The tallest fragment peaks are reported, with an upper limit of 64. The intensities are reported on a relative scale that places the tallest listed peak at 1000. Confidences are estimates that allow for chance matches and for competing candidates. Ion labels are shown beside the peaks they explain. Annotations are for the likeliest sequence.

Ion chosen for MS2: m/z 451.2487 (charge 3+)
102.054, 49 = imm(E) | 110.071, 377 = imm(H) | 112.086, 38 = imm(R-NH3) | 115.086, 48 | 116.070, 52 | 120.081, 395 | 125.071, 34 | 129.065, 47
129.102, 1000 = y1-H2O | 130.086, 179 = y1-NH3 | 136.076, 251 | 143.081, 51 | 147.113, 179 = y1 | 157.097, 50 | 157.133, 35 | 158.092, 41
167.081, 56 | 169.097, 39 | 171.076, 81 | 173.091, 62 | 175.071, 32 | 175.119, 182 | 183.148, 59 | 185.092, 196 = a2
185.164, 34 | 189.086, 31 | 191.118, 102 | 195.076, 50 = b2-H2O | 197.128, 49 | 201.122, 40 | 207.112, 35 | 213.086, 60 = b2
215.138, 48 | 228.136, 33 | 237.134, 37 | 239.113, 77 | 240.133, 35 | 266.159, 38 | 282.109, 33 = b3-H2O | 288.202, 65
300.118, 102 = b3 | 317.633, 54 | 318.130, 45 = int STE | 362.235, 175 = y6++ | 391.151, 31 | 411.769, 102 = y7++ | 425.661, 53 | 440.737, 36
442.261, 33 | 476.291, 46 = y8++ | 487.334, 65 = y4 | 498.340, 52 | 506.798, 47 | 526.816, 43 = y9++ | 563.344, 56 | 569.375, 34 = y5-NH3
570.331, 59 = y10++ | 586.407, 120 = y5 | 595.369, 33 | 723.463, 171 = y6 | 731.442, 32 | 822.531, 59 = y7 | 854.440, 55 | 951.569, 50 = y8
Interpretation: DPSTEVHVRAIK
Match confidence: secure
PTMs: none
Calculated monoisotopic mass: 1350.7256 Da
Precursor error: -1.0 ppm
Share of listed intensity explained: 55%
Cleavages seen: 8 of 11
Observed mass: 1350.724 Da
Residues whose order the peaks leave open: D1-P2, R9-I11

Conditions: Dissociation method: HCD. Origin: chemical peptide synthesis.